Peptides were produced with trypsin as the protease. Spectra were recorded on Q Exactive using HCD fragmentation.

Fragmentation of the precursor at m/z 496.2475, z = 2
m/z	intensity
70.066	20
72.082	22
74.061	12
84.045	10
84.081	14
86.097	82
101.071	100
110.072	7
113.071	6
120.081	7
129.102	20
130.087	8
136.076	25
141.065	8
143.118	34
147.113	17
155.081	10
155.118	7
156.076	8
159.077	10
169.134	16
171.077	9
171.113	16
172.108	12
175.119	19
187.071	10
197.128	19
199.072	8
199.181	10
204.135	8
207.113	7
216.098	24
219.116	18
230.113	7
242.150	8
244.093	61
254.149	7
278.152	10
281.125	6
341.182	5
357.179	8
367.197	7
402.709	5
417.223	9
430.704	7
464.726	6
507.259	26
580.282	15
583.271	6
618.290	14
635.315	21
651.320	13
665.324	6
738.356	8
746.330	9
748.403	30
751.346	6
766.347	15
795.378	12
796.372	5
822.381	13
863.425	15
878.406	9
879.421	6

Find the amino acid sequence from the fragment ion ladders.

Neutral precursor mass: 990.480 Da, from m/z 496.2475 at charge 2+.

y series (read from the C-terminus; start 19.018, water plus a proton):
y1 147.113: +128.095 = K
y2 278.152: +131.039 = M
y4 507.259: +229.107 = a gap (could be Q + T, in either order)
y5 635.315: +128.056 = Q
y6 748.403: +113.088 = L/I
y7 863.425: +115.022 = D
From: last y ion; to: whole peptide (MH+); difference: 128.06 = A with the terminal +57.02

b series (read from the N-terminus; start 1.007, a proton):
b2 244.093: +243.086 = a gap (could be D + Q, or E + N, or G + W, in either order)
b3 357.179: +113.086 = L/I

What the steps support is (cam)-ADLQ<229.107>MK; they leave the rest open. Each L may be isoleucine.

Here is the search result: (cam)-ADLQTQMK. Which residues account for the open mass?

TQ weighs 229.106, for the gap of 229.107.
Total: 990.480 Da calculated, 990.480 Da from the precursor.

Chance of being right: 85%
Matched peaks:
m/z 74.061: imm. T
m/z 84.045: imm. Q-NH3
m/z 84.081: imm. K-NH3
m/z 86.097: imm. L/I
m/z 101.071: a1
m/z 129.102: y1-H2O
m/z 130.087: y1-NH3
m/z 147.113: y1
m/z 216.098: a2
m/z 230.113: internal QT
m/z 242.150: internal LQ
m/z 244.093: b2
m/z 278.152: y2
m/z 357.179: b3
m/z 507.259: y4
m/z 618.290: y5-NH3
m/z 635.315: y5
m/z 748.403: y6
m/z 863.425: y7